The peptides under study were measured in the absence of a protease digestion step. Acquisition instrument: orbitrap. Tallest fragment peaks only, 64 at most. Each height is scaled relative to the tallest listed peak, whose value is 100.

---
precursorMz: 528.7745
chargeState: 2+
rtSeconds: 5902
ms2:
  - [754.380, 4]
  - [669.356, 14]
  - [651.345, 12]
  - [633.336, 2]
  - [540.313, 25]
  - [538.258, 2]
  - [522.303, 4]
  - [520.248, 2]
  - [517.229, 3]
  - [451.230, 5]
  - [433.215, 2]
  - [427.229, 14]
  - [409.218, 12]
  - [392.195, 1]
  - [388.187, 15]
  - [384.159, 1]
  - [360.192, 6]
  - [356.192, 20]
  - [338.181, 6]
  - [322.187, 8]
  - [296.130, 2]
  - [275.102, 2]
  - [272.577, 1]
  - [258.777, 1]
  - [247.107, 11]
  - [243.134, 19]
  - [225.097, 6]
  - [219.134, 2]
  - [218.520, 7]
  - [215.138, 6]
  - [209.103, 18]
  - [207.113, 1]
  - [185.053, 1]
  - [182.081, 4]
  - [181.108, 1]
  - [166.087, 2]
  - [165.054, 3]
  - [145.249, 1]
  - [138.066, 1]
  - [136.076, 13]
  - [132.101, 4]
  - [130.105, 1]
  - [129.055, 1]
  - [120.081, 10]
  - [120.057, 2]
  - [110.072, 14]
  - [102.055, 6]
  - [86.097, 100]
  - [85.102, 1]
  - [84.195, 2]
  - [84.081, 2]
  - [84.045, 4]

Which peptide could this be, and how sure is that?
[-17.0265]-QYLELAHSL, high, 99%

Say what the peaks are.
84.05 a1 | 86.10 immonium L/I | 102.06 immonium E | 110.07 immonium H | 132.10 y1 | 136.08 immonium Y | 181.11 internal AH-CO | 209.10 internal AH | 215.14 internal LE-CO | 219.13 y2 | 225.10 internal HS | 243.13 internal LE | 247.11 a2 | 275.10 b2 | 322.19 internal LAH | 338.18 y3-H2O | 356.19 y3 | 360.19 a3 | 388.19 b3 | 409.22 y4-H2O | 427.23 y4 | 451.23 internal ELAH | 517.23 b4 | 522.30 y5-H2O | 540.31 y5 | 651.35 y6-H2O | 669.36 y6